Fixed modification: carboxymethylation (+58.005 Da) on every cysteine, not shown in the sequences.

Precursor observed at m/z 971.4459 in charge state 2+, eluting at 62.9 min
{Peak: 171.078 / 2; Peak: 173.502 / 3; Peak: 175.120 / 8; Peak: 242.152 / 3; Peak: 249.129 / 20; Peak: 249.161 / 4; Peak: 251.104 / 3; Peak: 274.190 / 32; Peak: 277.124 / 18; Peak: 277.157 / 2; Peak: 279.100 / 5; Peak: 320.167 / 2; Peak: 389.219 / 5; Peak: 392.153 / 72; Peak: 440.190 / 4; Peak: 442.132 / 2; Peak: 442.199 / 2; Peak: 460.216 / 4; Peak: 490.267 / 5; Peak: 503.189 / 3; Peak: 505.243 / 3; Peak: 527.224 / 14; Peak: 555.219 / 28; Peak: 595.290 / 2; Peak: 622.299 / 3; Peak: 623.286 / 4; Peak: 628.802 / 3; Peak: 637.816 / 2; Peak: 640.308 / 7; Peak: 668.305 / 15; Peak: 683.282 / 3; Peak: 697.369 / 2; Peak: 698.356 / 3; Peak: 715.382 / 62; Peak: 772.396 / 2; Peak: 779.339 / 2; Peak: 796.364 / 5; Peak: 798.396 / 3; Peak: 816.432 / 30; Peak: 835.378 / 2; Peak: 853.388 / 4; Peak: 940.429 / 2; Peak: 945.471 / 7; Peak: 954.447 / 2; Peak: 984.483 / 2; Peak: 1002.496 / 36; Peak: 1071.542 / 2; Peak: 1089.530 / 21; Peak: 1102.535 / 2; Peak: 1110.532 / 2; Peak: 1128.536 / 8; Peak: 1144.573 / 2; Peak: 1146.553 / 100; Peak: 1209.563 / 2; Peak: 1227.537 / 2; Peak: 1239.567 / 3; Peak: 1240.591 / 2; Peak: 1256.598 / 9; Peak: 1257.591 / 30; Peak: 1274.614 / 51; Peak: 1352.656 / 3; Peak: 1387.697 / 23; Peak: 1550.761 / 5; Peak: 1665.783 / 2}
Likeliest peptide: M[Dioxidation]LDYLQGSGETPQTDVR, probability 85%
Modifications: dioxidation on M1; Calculated mass: 1940.8786 Da; Precursor mass error: -0.7 ppm; Backbone bonds with an ion: 14 of 16; Observed mass: 1940.877 Da
Peak annotations:
{Peak: 171.078 / 2 "?"; Peak: 173.502 / 3 "?"; Peak: 175.120 / 8 "y1"; Peak: 242.152 / 3 "int. LQ"; Peak: 249.129 / 20 "a2"; Peak: 249.161 / 4 "int. YL-CO"; Peak: 251.104 / 3 "int. DY-CO"; Peak: 274.190 / 32 "y2"; Peak: 277.124 / 18 "b2"; Peak: 277.157 / 2 "int. YL"; Peak: 279.100 / 5 "int. DY"; Peak: 320.167 / 2 "?"; Peak: 389.219 / 5 "y3"; Peak: 392.153 / 72 "b3"; Peak: 440.190 / 4 "?"; Peak: 442.132 / 2 "?"; Peak: 442.199 / 2 "int. PQTD"; Peak: 460.216 / 4 "?"; Peak: 490.267 / 5 "y4"; Peak: 503.189 / 3 "?"; Peak: 505.243 / 3 "?"; Peak: 527.224 / 14 "a4"; Peak: 555.219 / 28 "b4"; Peak: 595.290 / 2 "?"; Peak: 622.299 / 3 "?"; Peak: 623.286 / 4 "?"; Peak: 628.802 / 3 "y12-H2O++"; Peak: 637.816 / 2 "y12++"; Peak: 640.308 / 7 "a5"; Peak: 668.305 / 15 "b5"; Peak: 683.282 / 3 "?"; Peak: 697.369 / 2 "y6-H2O"; Peak: 698.356 / 3 "y6-NH3"; Peak: 715.382 / 62 "y6"; Peak: 772.396 / 2 "?"; Peak: 779.339 / 2 "b6-NH3"; Peak: 796.364 / 5 "b6"; Peak: 798.396 / 3 "?"; Peak: 816.432 / 30 "y7"; Peak: 835.378 / 2 "b7-H2O"; Peak: 853.388 / 4 "b7"; Peak: 940.429 / 2 "?"; Peak: 945.471 / 7 "y8"; Peak: 954.447 / 2 "?"; Peak: 984.483 / 2 "y9-H2O"; Peak: 1002.496 / 36 "y9"; Peak: 1071.542 / 2 "?"; Peak: 1089.530 / 21 "y10"; Peak: 1102.535 / 2 "?"; Peak: 1110.532 / 2 "?"; Peak: 1128.536 / 8 "y11-H2O"; Peak: 1144.573 / 2 "?"; Peak: 1146.553 / 100 "y11"; Peak: 1209.563 / 2 "?"; Peak: 1227.537 / 2 "b11"; Peak: 1239.567 / 3 "?"; Peak: 1240.591 / 2 "?"; Peak: 1256.598 / 9 "y12-H2O"; Peak: 1257.591 / 30 "y12-NH3"; Peak: 1274.614 / 51 "y12"; Peak: 1352.656 / 3 "?"; Peak: 1387.697 / 23 "y13"; Peak: 1550.761 / 5 "y14"; Peak: 1665.783 / 2 "y15"}

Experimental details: Species of origin: Sus scrofa. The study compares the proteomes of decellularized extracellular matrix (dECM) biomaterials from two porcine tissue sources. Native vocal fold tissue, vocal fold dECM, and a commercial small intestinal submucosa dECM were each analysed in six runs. Sample conditions: material: small intestinal submucosa; treatment: decellularized (commercial). Digestion of the proteins employed trypsin. Data were collected on Orbitrap Fusion.